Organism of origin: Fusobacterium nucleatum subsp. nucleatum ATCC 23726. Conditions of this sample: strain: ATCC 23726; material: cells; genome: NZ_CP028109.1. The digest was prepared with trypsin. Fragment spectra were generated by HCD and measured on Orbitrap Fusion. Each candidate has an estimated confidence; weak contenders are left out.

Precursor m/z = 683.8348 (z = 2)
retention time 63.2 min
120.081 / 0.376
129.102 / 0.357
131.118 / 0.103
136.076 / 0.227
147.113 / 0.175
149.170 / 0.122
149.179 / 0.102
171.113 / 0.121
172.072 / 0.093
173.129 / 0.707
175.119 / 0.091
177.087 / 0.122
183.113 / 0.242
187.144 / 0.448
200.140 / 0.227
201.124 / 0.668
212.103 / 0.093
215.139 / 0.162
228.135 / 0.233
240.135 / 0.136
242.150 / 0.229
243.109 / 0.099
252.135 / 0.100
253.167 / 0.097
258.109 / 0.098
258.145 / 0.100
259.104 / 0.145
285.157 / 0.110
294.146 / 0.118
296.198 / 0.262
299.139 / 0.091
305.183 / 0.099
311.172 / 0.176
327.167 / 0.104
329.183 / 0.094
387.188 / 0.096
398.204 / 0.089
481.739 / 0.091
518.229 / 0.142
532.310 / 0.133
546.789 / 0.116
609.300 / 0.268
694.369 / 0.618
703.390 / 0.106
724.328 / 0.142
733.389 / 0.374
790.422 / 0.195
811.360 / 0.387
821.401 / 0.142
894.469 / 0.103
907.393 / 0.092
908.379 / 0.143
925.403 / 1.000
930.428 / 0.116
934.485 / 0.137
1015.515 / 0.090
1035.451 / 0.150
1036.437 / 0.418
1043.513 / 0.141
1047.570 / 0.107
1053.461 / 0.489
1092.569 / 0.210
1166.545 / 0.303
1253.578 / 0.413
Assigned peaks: 120.08 [immonium F] | 173.13 [a2] | 177.09 [y2] | 183.11 [b2-H2O] | 201.12 [b2] | 242.15 [internal LQ] | 243.11 [internal QN] | 296.20 [b3-H2O] | 311.17 [internal SLQ-H2O] | 329.18 [internal SLQ] | 518.23 [y9-H2O++] | 609.30 [y5] | 724.33 [y6] | 811.36 [y7] | 907.39 [y8-H2O] | 908.38 [y8-NH3] | 925.40 [y8] | 1015.52 [a9] | 1035.45 [y9-H2O] | 1036.44 [y9-NH3] | 1043.51 [b9] | 1053.46 [y9] | 1166.55 [y10] | 1253.58 [y11]
Putative IDs:
1) ISLQNSDREFAS: confident, 99%
Mods: none
Elemental formula: C57H91N17O22
Calculated monoisotopic mass: 1365.6525 Da
Mass error: +1.9 ppm
Explained intensity: 53%
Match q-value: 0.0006
Protein match: Protease HtpX homolog (htpX, Q8R664)
Residues: 259-270
Observed mass: 1365.655 Da
Order not shown by the fragments: R8-E9, A11-S12